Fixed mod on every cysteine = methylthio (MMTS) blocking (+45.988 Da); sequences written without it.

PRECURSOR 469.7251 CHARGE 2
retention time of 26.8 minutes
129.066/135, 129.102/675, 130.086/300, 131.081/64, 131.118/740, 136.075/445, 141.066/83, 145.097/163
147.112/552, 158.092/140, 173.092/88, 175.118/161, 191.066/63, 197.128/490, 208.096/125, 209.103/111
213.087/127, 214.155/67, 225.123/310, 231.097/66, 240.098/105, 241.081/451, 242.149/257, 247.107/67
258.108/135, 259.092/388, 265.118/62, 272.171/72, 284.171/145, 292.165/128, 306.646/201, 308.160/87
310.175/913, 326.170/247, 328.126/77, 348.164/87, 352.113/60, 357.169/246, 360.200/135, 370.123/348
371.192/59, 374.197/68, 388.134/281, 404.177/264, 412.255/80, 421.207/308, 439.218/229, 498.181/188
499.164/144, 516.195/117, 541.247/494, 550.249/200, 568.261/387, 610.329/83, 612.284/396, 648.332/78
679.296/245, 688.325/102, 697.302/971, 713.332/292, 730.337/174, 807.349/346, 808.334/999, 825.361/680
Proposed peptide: IQEEEYK
Confidence: very high, 99%
Mods: none; Chemical formula: C41H63N9O16; Calculated mass: 937.4393 Da; Intensity explained: 63%; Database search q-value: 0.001; Organism: Marchantia polymorpha; Precursor neutral mass: 937.436 Da; Order not fixed by the main ion series: none
Peak labels: 147.112 y1, 310.175 y2, 439.218 y3, 568.261 y4, 697.302 y5, 825.361 y6, 242.149 b2, 371.192 b3, 129.102 y1-H2O, 130.086 y1-NH3, 292.165 y2-H2O, 421.207 y3-H2O, 550.249 y4-H2O, 679.296 y5-H2O, 807.349 y6-H2O, 808.334 y6-NH3, 404.177 y6-H2O++, 225.123 b2-NH3, 214.155 a2, 231.097 internal EE-CO, 240.098 internal QE-H2O, 241.081 internal EE-H2O, 258.108 internal QE, 259.092 internal EE, 370.123 internal EEE-H2O, 388.134 internal EEE, 516.195 internal QEEE, 136.075 imm Y

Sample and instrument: Source species: Marchantia polymorpha. The proteins underwent trypsin digestion. The instrument was Orbitrap Exploris 480, and the fragmentation method was HCD.